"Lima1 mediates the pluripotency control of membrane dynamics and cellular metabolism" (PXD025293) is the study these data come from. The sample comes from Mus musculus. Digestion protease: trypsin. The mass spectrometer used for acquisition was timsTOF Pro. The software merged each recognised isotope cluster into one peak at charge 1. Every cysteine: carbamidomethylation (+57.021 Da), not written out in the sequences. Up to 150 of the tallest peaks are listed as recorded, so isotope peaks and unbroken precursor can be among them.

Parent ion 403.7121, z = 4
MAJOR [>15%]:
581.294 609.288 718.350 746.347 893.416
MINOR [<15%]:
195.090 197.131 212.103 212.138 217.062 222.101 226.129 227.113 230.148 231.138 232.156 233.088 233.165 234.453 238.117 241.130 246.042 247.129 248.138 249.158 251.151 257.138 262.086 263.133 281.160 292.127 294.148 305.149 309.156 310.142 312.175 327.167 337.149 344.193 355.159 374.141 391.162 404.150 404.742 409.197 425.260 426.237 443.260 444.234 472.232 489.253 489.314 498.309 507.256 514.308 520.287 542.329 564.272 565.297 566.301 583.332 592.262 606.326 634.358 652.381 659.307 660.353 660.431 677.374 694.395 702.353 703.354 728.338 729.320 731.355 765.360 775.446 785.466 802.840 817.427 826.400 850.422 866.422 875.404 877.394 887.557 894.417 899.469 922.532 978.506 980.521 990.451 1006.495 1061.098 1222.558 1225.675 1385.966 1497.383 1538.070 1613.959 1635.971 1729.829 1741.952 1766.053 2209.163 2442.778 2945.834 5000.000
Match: REWHHFLVVNM(+15.99)K (high, 99%)
Monoisotopic mass: 1610.8140 Da
Precursor error: +3.3 ppm
Share of listed intensity explained: 67%
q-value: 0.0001
Precursor neutral mass: 1610.819 Da
Matched peaks:
230.148  y2-CH4SO
262.086  int(NM(+15.99))
294.148  y2
305.149  b4^2
344.193  y3-CH4SO
391.162  y3-NH3
443.260  y4-CH4SO
444.234  a3
472.232  b3
507.256  y4
542.329  y5-CH4SO
581.294  a4
592.262  b4-NH3
606.326  y5
609.288  b4
718.350  a5
728.338  b5-H2O
729.320  b5-NH3
746.347  b5
875.404  b6-H2O
893.416  b6
894.417  b6 13C
978.506  a7
1006.495  b7